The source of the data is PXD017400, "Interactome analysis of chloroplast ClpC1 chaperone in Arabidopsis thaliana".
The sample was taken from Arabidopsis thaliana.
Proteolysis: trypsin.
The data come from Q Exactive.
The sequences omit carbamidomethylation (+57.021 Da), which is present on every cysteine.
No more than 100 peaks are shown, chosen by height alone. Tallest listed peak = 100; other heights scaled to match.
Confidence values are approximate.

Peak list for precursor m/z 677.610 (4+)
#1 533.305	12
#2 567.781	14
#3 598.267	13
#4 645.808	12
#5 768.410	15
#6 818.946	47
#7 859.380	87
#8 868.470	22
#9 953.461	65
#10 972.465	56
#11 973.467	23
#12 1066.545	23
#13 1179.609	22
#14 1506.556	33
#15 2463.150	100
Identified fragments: 768.41 = y14^2, 818.95 = y15^2, 859.38 = b8, 868.47 = y16^2, 953.46 = y9, 972.47 = b9, 973.47 = b9 M+1, 1066.55 = y10, 1179.61 = y11
Rank 1: KTDAQADEIVTVEKLIGEAYSAIDK, 0.90
Modified residues: none
Monoisotopic mass: 2706.3964 Da
Intensity explained: 66%
Bond coverage: 7 of 24
Neutral mass: 2706.411 Da
Residues whose order the peaks leave open: K1-E8, V12-K14, G17-K25